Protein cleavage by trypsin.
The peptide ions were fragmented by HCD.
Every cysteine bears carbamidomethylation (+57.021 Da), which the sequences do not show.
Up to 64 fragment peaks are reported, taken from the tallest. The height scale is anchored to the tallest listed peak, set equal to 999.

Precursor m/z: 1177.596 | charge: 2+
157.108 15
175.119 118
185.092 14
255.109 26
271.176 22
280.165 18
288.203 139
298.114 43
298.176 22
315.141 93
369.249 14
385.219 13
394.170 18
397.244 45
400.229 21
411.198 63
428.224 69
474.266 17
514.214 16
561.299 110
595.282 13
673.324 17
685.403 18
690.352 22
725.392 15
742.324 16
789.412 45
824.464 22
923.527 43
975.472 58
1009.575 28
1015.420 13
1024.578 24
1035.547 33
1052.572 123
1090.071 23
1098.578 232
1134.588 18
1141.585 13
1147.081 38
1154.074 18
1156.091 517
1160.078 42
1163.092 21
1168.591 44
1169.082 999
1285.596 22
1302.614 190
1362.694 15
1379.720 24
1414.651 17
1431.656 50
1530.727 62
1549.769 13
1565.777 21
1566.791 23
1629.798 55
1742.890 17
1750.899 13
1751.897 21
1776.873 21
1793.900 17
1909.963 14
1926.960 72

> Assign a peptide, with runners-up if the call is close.
[Carbamyl]-DRLPSIVVEPTEGEVESGELR
Confidence in the match: 99%

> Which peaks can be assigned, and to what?
175.119 (y1) | 288.203 (y2) | 474.266 (y4) | 561.299 (y5) | 789.412 (y7) | 975.472 (y9) | 1302.614 (y12) | 1431.656 (y13) | 1530.727 (y14) | 1629.798 (y15) | 1742.890 (y16) | 1926.960 (y18) | 1098.578 (y20 2+) | 315.141 (b2) | 428.224 (b3) | 725.392 (b6) | 824.464 (b7) | 923.527 (b8) | 1052.572 (b9) | 1379.720 (b12) | 1565.777 (b14) | 1793.900 (b16) | 157.108 (y1-H2O) | 271.176 (y2-NH3) | 1285.596 (y12-NH3) | 1090.071 (y20-NH3 2+) | 298.114 (b2-NH3) | 411.198 (b3-NH3) | 595.282 (b5-NH3) | 1035.547 (b9-NH3) | 1362.694 (b12-NH3) | 1776.873 (b16-NH3) | 400.229 (a3) | 1024.578 (a9) | 1168.591 (precursor-H2O 2+) | 1169.082 (precursor-NH3 2+) | 185.092 (int PS) | 280.165 (int LPS-H2O) | 298.176 (int LPS) | 397.244 (int PSIV) | 514.214 (int PTEGE) | 1566.791 (b14 isotope)

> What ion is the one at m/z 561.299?
At m/z 561.299 the ion is y5, which denotes the last 5 residues (SGELR), charge 1+.

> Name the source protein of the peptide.
Protein LBH (LBH, Q53QV2), residues 59 to 79.

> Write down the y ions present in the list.
y1, y2, y4, y5, y7, y9, y12, y13, y14, y15, y16, y18 and y20.